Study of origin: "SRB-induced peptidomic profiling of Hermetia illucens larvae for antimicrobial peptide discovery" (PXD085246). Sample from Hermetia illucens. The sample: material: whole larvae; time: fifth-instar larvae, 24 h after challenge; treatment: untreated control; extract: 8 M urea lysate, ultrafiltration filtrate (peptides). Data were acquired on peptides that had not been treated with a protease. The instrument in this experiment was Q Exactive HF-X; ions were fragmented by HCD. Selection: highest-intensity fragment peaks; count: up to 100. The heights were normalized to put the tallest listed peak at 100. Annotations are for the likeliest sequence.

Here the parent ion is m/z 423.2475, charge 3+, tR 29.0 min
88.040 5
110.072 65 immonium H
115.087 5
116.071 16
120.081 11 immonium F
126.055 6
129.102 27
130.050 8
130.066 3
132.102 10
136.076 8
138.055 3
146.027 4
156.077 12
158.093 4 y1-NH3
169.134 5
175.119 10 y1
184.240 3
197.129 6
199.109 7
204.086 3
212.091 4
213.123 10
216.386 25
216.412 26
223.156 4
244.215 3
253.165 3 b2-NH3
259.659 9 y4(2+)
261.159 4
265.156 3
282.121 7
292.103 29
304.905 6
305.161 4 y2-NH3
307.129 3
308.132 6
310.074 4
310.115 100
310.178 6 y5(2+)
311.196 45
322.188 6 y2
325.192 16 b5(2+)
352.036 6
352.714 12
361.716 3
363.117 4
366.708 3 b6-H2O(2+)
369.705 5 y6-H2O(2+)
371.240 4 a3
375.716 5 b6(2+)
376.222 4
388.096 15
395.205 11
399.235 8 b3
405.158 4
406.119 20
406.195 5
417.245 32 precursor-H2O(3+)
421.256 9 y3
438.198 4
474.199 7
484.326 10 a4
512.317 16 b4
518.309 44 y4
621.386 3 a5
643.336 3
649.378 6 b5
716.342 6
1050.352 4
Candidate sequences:
1. LREIHTPVFR 99%
Elemental formula: C58H94N18O14
Explained intensity: 35%
Bonds covered: 7 of 9
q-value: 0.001
Taxon: Hermetia illucens
Precursor neutral mass: 1266.721 Da
Residues whose order the peaks leave open: L1-E3